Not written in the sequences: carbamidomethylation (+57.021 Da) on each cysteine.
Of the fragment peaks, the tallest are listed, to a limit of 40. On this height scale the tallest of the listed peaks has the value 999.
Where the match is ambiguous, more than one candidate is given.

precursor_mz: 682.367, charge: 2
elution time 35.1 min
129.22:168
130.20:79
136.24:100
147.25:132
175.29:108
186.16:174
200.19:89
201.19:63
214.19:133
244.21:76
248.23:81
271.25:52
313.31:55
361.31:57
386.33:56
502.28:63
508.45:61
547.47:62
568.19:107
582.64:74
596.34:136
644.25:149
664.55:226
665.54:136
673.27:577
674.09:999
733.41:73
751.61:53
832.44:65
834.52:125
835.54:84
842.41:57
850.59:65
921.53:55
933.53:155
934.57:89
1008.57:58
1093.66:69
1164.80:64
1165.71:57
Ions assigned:
ion	m/z
y(1)	147.25
y(2)	248.23
y(3)	361.31
y(4)	508.45
y(6)	751.61
y(7)	850.59
y(9)	1093.66
y(9)^2	547.47
y(10)	1164.80
b(2)	200.19
b(3)	271.25
b(4)	386.33
b(9)^2	502.28
y(1)-H2O	129.22
y(6)-H2O	733.41
y(7)-H2O	832.44
b(6)-NH3	596.34
p-H2O^2	673.27
y(10)+i	1165.71
Candidate peptides:
1. QAADQVDKFLTK: 99%
Molecular formula: C60H98N16O20; Calculated monoisotopic mass: 1362.7143 Da; Intensity explained: 39%; Bonds covered: 9 of 11; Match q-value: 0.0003; Observed mass: 1362.719 Da; Order taken from the database: Q1-A2, D7-K8

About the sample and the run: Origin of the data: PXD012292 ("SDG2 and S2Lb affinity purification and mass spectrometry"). The origin of the sample is Arabidopsis thaliana. Affinity purification-mass spectrometry was used to identify proteins interacting with the Arabidopsis histone H3K4 methyltransferase SDG2 and the COMPASS-like subunit S2Lb. Immunoprecipitates from myc-SDG2 and S2Lb-GFP expressing seedlings were compared with wild-type seedling controls across biological replicates. The sample: material: seedlings; time: 10 days old. The protease used was trypsin. MS instrument: Orbitrap Fusion. Low-resolution MS/MS; allow 0.5 m/z on fragment masses.